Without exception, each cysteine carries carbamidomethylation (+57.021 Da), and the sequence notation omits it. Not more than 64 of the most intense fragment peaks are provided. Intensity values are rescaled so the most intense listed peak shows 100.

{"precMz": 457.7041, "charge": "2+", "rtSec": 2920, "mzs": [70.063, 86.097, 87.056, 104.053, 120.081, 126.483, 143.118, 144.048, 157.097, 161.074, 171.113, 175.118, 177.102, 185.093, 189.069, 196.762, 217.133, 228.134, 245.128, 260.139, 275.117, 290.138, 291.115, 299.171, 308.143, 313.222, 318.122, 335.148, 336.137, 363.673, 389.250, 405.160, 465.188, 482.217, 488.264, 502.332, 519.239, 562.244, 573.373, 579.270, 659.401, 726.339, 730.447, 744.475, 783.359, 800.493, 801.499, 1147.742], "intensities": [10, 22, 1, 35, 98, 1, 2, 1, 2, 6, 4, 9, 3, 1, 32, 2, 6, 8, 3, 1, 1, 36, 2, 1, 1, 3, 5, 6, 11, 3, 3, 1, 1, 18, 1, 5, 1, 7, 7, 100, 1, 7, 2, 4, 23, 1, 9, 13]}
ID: MGFPFCR (prob. 99%)
Monoisotopic mass: 913.3939 Da
Mass error: -0.2 ppm
Bonds covered: 6 of 6
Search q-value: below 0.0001
Protein: 4-aminobutyrate aminotransferase (SMACR_01953, A0A8S8ZN27)
Location: 49-55
Taxon: Sordaria macrospora
Order not shown by the fragments: none
Peak labels: {"y1 +R": 175.118, "y2 +C": 335.148, "y3 +F": 482.217, "y4 +P": 579.270, "y4++": 290.138, "y5 +F": 726.339, "y5++": 363.673, "y6 +G": 783.359, "b2 +MG": 189.069, "b3 +F": 336.137, "y3-NH3": 465.188, "b5-H2O": 562.244, "a2": 161.074, "a3": 308.143, "int(FP-CO)": 217.133, "int(FP)": 245.128, "int(PFC)": 405.160, "imm P": 70.063, "imm M": 104.053, "imm F": 120.081}

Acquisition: Sample species: Sordaria macrospora. The sample: strain: R19027 (wild type); genotype: wild type; genome: PRJNA391581; material: mycelium; time: 7 days; medium: BMM liquid medium; method: trypsin digestion, pH 8. The proteins had been digested by trypsin.